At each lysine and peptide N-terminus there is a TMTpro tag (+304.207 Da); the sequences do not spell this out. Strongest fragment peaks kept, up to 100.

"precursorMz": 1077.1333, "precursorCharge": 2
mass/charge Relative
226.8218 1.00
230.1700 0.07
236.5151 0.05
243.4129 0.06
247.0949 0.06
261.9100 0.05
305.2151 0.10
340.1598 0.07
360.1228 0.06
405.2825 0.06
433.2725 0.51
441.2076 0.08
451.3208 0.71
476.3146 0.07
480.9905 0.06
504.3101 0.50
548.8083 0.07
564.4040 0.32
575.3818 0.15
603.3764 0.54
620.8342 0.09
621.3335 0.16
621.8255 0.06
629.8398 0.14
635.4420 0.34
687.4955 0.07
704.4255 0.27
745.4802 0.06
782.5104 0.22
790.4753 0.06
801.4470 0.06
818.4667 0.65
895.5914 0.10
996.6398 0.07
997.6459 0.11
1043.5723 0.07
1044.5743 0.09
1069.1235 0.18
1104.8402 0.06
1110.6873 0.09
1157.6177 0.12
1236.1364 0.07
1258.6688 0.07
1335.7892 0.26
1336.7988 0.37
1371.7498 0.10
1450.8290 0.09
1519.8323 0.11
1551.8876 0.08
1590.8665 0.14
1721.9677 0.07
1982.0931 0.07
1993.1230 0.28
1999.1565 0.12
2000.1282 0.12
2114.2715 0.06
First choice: QAVTNPQNTLFAIK
Est. probability: 0.99
Not ruled out: none found
Mods: only the fixed ones
Elemental formula: C85[13C]14H163N21[15N]4O27
Mass error: +0.9 ppm
Share of listed intensity explained: 62%
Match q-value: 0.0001
Stretches of unproven order: P6-Q7
Matched peaks: 305.2151 cleaved tag, 340.1598 internal NPQ, 405.2825 a1+, 433.2725 b1+, 441.2076 internal TNPQ, 451.3208 y1+, 476.3146 a2+, 504.3101 b2+, 564.4040 y2+, 575.3818 a3+, 603.3764 b3+, 635.4420 y3+, 704.4255 b4+, 782.5104 y4+, 790.4753 a5+, 801.4470 b5-NH3+, 818.4667 b5+, 895.5914 y5+, 996.6398 y6+, 1043.5723 b7+, 1110.6873 y7+, 1157.6177 b8+, 1258.6688 b9+, 1335.7892 y9+, 1336.7988 y9+ M+1, 1371.7498 b10+

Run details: The protease here was trypsin. The instrument was Orbitrap Fusion Lumos.